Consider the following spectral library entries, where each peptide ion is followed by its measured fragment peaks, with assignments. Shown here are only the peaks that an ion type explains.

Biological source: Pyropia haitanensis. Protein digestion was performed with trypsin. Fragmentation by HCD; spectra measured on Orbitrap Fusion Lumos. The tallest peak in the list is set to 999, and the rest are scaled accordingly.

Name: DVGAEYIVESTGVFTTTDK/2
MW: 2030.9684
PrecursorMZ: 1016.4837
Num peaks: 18
258.1081 205 GAE internal
272.1251 378 b3
343.1678 242 b4
357.1787 382 VGAE internal
363.1909 182 y3
454.2027 184 b5-H2O
464.2368 302 y4
472.2087 683 b5
565.2873 355 y5
635.2711 361 b6
712.3540 536 y6
868.4496 341 y8
969.4818 198 y9
1056.5316 611 y10
1185.5759 688 y11
1284.6246 999 y12
1397.7258 329 y13
1560.7955 280 y14
Estimated confidence: highly likely, 90%